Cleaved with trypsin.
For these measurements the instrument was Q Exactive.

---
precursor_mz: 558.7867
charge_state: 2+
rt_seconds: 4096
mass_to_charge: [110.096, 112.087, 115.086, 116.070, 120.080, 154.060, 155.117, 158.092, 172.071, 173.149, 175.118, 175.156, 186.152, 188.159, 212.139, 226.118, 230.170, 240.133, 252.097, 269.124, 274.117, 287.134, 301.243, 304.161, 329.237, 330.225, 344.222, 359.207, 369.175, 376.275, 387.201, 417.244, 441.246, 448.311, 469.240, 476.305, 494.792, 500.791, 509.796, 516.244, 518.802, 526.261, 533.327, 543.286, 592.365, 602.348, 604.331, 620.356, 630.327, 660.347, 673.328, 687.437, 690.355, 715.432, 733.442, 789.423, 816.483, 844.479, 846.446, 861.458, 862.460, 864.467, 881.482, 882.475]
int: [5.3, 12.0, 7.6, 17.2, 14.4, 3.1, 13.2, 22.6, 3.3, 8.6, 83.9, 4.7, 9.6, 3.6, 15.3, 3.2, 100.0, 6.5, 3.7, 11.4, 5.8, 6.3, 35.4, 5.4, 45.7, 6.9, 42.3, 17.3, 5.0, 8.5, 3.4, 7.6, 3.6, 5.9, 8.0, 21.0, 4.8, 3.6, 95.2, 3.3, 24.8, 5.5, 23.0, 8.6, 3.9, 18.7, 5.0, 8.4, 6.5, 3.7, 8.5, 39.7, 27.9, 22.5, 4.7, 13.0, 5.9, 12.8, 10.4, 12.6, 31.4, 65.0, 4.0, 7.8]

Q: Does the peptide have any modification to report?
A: Yes: a TMT 6/10/11-plex tag on the N-terminus and phosphorylation on S4.

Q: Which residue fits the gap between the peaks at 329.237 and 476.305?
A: With a residue mass of 147.068, phenylalanine (F) matches the gap of 147.068.

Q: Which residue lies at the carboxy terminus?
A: Arginine, i.e. R.

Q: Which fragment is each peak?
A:
ion	m/z
imm. R-17	112.087
imm. F	120.080
y1-17	158.092
y1	175.118
whole tag	230.170
y2-17	287.134
a1	301.243
y2	304.161
b1	329.237
y3	417.244
a2	448.311
b2	476.305
parent-98^2	509.796
b3	533.327
y5-98	543.286
b4-98	602.348
y6-98	690.355
b5-98	715.432
b6-98	844.479

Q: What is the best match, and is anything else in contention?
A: [TMT6plex]-VFGS[Phospho]LER, 99%

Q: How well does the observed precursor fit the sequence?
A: The deviation from the calculated m/z of 558.7862 is +0.8 ppm.

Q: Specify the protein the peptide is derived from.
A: Maternal embryonic leucine zipper kinase (MELK, Q14680), residues 526 to 532.

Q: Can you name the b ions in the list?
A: b1, b2 and b3.

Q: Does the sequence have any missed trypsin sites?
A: Zero missed sites.